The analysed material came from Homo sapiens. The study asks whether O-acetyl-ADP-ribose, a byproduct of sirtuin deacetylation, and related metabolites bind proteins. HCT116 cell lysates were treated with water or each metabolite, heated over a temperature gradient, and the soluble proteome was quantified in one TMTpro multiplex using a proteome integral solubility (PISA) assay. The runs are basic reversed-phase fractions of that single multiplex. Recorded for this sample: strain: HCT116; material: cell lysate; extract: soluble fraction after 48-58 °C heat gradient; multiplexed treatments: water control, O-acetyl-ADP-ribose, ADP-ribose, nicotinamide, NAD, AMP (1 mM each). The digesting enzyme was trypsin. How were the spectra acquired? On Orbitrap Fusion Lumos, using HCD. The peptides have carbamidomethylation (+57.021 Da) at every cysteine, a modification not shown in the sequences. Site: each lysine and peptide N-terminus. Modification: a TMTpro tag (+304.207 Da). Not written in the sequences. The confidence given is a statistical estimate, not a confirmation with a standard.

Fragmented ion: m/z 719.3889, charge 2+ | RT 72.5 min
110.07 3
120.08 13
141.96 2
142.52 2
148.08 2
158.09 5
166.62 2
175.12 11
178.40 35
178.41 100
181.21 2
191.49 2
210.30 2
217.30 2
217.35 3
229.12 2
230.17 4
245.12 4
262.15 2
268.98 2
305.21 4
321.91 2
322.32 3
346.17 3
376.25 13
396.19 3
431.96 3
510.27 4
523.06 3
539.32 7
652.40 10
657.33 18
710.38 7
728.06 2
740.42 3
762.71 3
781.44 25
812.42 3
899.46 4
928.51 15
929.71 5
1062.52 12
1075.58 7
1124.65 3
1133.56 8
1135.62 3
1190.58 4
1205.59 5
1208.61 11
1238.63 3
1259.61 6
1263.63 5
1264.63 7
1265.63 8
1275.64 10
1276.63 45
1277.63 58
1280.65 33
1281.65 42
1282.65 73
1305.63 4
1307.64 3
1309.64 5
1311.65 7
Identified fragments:
b4: 781.44
y5: 657.33
b5: 928.51
imm. F: 120.08
b1: 376.25
y8: 1062.52
y1: 175.12
b3: 652.40
b6: 1075.58
b2: 539.32
precursor-H2O++: 710.38
y1-NH3: 158.09
y2-NH3: 245.12
y7: 899.46
y4: 510.27
whole tag: 305.21
internal FFT: 396.19
y3-NH3: 346.17
y2: 262.15
Matches:
1) AYLEFFTSR 99%
Modified residues: only the fixed ones | Molecular formula: C62[13C]7H101N13[15N]2O18 | Precursor error: +0.5 ppm | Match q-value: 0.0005 | Protein match: Methylenetetrahydrofolate reductase (NADPH) (MTHFR, P42898) | Residues: 511-519 | Protein's organism: Homo sapiens | Residues the ladder does not order: none